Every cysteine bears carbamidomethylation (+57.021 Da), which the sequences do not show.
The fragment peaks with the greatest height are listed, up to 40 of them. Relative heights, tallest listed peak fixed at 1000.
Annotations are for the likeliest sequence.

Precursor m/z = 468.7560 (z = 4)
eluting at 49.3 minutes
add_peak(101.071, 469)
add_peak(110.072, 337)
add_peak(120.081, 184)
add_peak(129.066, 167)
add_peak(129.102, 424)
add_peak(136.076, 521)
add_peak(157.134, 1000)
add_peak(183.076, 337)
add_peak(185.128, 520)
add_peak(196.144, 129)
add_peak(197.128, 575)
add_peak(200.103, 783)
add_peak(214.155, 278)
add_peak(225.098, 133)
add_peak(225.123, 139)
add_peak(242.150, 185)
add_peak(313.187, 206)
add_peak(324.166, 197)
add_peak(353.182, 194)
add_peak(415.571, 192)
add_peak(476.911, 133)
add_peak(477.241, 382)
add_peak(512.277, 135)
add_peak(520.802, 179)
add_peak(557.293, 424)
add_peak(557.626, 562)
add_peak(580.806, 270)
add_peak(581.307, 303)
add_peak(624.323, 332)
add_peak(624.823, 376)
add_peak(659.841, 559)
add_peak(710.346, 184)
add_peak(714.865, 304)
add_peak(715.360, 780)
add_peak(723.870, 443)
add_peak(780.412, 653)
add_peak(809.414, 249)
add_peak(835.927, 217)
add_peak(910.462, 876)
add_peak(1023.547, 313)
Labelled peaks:
y4: 581.307
y5 +E: 710.346
y6 +V: 809.414
y7 +T: 910.462
y8 +I: 1023.547
y8 2+: 512.277
y9 2+ +H: 580.806
y10 2+ +S: 624.323
y11 2+ +A: 659.841
y12 2+ +Q: 723.870
y13 2+ +I: 780.412
b2 +LA: 185.128
b3 +Q: 313.187
y12-H2O 2+: 714.865
y12-NH3 2+: 715.360
y14-NH3 2+: 835.927
a2: 157.134
int(AQ): 200.103
int(QI-CO): 214.155
int(SH): 225.098
int(QI): 242.150
Imm-Q: 101.071
Imm-H: 110.072
Imm-Y: 136.076
y10 2+ iso1: 624.823
Best hit: LAQIQASHITVERKDY
Posterior probability: 99%
Also possible: none
Calculated mass: 1870.9901 Da | Cleavages seen: 11 of 15 | From protein: Neurofilament medium polypeptide (NEFM, P07197) | Observed mass: 1870.995 Da

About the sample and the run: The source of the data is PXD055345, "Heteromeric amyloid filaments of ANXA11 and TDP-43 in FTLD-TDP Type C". Species: Homo sapiens. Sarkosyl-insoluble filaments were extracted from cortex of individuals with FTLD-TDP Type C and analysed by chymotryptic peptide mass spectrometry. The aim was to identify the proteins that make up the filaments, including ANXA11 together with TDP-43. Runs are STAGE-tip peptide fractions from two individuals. Conditions of this sample: material: prefrontal cortex, sarkosyl-insoluble filament extract; clinical group: FTLD-TDP type C; extract: sarkosyl-insoluble, chymotrypsin digest; fraction: 4. Enzyme used for proteolysis: chymotrypsin. The fragmentation method was HCD, and the measurements were made on Q Exactive Plus.